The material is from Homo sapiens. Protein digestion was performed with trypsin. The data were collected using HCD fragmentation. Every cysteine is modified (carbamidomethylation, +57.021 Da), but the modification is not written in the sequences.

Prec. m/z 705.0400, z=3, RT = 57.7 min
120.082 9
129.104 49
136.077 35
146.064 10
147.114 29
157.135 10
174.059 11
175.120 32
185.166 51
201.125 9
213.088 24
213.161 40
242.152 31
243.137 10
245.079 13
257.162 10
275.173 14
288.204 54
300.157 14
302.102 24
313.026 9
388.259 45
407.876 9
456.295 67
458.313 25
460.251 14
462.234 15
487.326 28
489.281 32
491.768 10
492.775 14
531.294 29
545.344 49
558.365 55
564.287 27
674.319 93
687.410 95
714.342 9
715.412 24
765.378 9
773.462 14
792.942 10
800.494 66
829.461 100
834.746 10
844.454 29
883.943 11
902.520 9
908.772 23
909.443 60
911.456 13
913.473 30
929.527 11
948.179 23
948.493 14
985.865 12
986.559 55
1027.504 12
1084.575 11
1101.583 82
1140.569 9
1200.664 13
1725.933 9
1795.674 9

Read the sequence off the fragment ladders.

Precursor at m/z 705.0400 and 3+, hence neutral mass 2112.098 Da.

Beginning at water plus a proton (19.018), read the y ions from the C-terminus:
y1 147.114: +128.096 = K
y2 275.173: +128.059 = Q
y3 388.259: +113.086 = L/I
y4 487.326: +99.067 = V
y5 558.365: +71.039 = A
y6 687.410: +129.045 = E
y7 800.494: +113.084 = L/I
y8 929.527: +129.033 = E
y9 986.559: +57.032 = G
y10 1101.583: +115.024 = D
y11 1200.664: +99.081 = V
Difference between MH+ and the last y ion: 912.44 = a gap of unknown composition

So far the sequence reads [gap 912.44]VDGELEAVLQK, with masses in place of the unread parts. Each L may be isoleucine.

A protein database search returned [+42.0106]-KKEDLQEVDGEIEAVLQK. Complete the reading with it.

- [+42.0106]-KKEDLQE: calculated 912.455, observed 912.44
The whole peptide comes to 2112.095 Da, against 2112.098 measured.

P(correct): 90%
Fragment annotation: y6 = 687.410 | y10 = 1101.583 | y7 = 800.494 | y5 = 558.365 | y9 = 986.559 | y1-H2O = 129.104 | y3 = 388.259 | b7 = 913.473 | y1 = 147.114 | y4 = 487.326 | b9(2+) = 564.287 | internal-DGE = 302.102 | internal-GEI = 300.157 | y2 = 275.173 | y11 = 1200.664 | b16-NH3(2+) = 911.456 | y8 = 929.527 | y2-H2O = 257.162